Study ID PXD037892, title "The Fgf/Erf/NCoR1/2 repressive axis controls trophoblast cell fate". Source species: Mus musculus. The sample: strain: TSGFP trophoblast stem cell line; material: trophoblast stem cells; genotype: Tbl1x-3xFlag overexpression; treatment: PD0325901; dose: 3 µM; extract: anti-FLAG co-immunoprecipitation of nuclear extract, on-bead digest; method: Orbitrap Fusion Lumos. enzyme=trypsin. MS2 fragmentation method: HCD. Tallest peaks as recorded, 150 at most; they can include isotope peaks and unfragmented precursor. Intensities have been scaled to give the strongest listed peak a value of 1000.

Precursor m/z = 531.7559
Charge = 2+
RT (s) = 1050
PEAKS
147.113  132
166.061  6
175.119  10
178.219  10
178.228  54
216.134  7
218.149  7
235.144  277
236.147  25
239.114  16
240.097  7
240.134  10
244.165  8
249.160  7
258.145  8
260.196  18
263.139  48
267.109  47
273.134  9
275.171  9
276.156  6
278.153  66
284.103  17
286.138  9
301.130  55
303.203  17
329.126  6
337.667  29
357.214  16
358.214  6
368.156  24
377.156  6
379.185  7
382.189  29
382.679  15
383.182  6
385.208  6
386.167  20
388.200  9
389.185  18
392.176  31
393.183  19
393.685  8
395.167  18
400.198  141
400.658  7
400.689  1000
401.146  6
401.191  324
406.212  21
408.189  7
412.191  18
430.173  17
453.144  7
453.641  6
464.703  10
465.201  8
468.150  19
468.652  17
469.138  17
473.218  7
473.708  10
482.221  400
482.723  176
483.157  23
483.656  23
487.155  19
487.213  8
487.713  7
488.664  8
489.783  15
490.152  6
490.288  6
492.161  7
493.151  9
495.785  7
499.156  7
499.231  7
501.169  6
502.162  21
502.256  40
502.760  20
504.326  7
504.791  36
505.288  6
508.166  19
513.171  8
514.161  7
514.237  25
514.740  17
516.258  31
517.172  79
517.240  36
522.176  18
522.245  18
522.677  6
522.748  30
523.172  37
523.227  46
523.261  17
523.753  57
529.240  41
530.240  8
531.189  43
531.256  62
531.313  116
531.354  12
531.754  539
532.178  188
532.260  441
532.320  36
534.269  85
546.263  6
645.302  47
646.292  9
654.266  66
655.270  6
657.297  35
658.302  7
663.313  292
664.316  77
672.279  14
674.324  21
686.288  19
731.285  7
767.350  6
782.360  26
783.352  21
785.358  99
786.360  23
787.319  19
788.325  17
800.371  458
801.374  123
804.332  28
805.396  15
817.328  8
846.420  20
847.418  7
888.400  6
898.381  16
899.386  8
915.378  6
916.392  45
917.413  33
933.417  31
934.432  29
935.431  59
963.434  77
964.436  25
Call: VYHEQQMK (0.99)
Modifications: none; Theoretical neutral mass: 1061.4964 Da; Precursor mass error: +0.8 ppm; Matched intensity: 74%; Backbone bonds with an ion: 7 of 7; Source protein: Telomere-associated protein RIF1 (Rif1, Q6PR54); Location: 2308-2315; Protein's organism: Mus musculus; Neutral mass: 1061.497 Da; Order taken from the database: none
Ions assigned:
400.69 → y6(2+)
531.75 → precursor(2+)
800.37 → y6
532.26 → precursor(2+)+i
482.22 → y7(2+)
401.19 → y6(2+)+i
663.31 → y5
235.14 → a2
482.72 → y7(2+)+i
400.20 → b3
147.11 → y1
801.37 → y6+i
785.36 → b6
534.27 → y4
664.32 → y5+i
963.43 → y7
278.15 → y2
301.13 → int. YH
263.14 → b2
645.30 → y5-18
267.11 → int. HE
523.23 → int. HEQQ
916.39 → b7
529.24 → b4
517.24 → y4-17
657.30 → b5
516.26 → y4-18
392.18 → y6-17(2+)
522.75 → precursor-18(2+)
382.19 → b3-18
782.36 → y6-18
236.15 → a2+i
964.44 → y7+i
368.16 → int. EQQ-18
786.36 → b6+i
783.35 → y6-17
406.21 → y3
386.17 → int. EQQ
395.17 → int. HEQ
389.19 → y3-17
430.17 → int. YHE
898.38 → b7-18
239.11 → int. HE-28
473.71 → y7-17(2+)
646.29 → y5-17
388.20 → y3-18
273.13 → int. YH-28
530.24 → b4+i
899.39 → b7-18+i
658.30 → b5+i
473.22 → y7-18(2+)
767.35 → b6-18
377.16 → int. HEQ-18
888.40 → a7